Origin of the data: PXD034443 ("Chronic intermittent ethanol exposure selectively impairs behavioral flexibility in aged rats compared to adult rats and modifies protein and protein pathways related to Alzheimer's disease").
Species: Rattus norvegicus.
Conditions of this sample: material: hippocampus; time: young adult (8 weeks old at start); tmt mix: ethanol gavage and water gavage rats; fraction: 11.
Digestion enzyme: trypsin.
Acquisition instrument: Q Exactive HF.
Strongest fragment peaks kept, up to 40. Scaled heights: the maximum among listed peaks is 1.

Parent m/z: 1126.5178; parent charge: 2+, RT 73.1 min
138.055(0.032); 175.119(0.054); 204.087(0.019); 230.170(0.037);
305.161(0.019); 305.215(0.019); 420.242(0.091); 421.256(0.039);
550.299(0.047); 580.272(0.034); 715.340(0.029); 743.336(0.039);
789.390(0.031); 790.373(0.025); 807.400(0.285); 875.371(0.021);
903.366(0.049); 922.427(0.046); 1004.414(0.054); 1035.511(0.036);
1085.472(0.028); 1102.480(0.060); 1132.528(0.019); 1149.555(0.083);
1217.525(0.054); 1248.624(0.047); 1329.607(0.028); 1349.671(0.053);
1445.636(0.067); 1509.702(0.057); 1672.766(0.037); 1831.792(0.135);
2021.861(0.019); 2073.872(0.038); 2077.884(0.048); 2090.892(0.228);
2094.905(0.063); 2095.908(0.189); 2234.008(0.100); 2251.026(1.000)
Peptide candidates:
1. [TMTpro]-DC[Carbamidomethyl]YC[Carbamidomethyl]TVNLDQEEVFR (confidence 0.99)
Formula: C89[13C]7H147N23[15N]2O33S2
Calculated monoisotopic mass: 2251.0210 Da
Backbone bonds with an ion: 12 of 14
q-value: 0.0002
Protein: Ras GTPase-activating protein 3 (Rasa3, Q9QYJ2)
Protein's organism: Rattus norvegicus
Observed mass: 2251.021 Da
Residues the ladder does not order: Q10-E11, V13-F14
Fragment annotation: y1 = 175.119 | y2-17 = 305.161 | cleaved tag = 305.215 | b1 = 420.242 | y3 = 421.256 | y4 = 550.299 | b2 = 580.272 | a3 = 715.340 | b3 = 743.336 | y6-18 = 789.390 | y6-17 = 790.373 | y6 = 807.400 | a4 = 875.371 | b4 = 903.366 | y7 = 922.427 | b5 = 1004.414 | y8 = 1035.511 | b6-18 = 1085.472 | y9-17 = 1132.528 | y9 = 1149.555 | b7 = 1217.525 | y10 = 1248.624 | y11 = 1349.671 | b9 = 1445.636 | y12 = 1509.702 | y13 = 1672.766 | b12 = 1831.792